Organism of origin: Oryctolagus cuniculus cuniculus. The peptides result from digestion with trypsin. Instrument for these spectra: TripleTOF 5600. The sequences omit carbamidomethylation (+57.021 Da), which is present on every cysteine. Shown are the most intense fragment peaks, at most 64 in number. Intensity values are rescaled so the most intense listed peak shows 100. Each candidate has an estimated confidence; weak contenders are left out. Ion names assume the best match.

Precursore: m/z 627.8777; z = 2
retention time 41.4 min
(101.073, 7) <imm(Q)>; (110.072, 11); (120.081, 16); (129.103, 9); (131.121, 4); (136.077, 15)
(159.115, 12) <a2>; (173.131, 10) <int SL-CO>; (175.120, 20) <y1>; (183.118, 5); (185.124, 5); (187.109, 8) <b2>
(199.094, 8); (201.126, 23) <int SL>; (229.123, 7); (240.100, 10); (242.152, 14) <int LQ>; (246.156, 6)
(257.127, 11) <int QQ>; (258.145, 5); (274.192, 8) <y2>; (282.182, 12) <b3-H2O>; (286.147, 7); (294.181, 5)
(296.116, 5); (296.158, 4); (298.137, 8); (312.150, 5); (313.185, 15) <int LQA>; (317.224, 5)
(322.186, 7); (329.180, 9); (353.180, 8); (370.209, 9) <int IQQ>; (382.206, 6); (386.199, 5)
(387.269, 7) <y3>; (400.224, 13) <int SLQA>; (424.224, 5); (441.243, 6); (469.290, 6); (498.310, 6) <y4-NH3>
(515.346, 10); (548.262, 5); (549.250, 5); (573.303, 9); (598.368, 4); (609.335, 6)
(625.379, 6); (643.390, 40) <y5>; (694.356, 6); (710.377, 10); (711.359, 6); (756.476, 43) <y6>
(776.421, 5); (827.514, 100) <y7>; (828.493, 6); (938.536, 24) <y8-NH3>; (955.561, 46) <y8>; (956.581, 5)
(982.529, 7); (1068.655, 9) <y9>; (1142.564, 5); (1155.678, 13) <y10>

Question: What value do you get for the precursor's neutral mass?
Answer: 1253.741 Da. Working: subtract the proton mass 1.00728 from the m/z, then multiply by 2.

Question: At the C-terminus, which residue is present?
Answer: Arginine, symbol R.

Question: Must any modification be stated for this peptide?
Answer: No reportable modification.

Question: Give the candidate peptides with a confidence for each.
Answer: VSLQAIQQLVR [confident]